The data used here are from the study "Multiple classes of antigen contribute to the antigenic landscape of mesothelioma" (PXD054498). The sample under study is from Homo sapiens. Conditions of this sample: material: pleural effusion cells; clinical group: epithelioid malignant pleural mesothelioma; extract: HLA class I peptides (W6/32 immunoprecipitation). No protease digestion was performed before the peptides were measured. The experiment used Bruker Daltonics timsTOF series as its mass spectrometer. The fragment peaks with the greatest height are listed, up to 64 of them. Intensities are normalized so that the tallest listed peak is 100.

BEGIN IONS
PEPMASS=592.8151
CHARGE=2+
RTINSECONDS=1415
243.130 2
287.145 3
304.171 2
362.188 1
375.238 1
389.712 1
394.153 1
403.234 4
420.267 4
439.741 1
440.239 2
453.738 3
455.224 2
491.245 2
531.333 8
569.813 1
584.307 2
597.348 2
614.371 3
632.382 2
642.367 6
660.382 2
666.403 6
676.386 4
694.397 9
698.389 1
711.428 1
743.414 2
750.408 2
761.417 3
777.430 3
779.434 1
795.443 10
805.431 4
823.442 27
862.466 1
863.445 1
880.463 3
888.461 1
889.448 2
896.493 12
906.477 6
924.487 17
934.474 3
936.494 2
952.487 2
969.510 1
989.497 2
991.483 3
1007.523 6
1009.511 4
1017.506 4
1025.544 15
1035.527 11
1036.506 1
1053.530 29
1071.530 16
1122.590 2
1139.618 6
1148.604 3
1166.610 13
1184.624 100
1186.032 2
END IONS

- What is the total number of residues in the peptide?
  Residues: 9.

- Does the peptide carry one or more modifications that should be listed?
  No, none.

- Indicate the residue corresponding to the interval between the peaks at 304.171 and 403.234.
  Gap 99.063: valine (V), residue mass 99.068.

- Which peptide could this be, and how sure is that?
  1. FRVKYETEL | secure

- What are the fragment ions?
  - y2-H2O, 243.130
- b2-NH3, 287.145
- b2, 304.171
- y3, 362.188
- a3, 375.238
- internal YET, 394.153
- b3, 403.234
- b7-H2O++, 453.738
- b4, 531.333
- precursor-NH3++, 584.307
- a5, 666.403
- b5-H2O, 676.386
- b5, 694.397
- a6, 795.443
- b6-H2O, 805.431
- b6, 823.442
- y7-H2O, 863.445
- a7, 896.493
- b7-H2O, 906.477
- b7, 924.487
- a8, 1025.544
- b8-H2O, 1035.527
- b8-NH3, 1036.506
- b8, 1053.530
- precursor, 1184.624

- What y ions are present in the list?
  y3.

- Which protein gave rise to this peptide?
  Keratin, type I cytoskeletal 18 (KRT18, P05783), residues 164 to 172.

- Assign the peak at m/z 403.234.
  What appears at m/z 403.234 is b3, namely the first 3 residues (FRV), charge 1+.

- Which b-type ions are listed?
  b2, b3, b4, b5, b6, b7 and b8.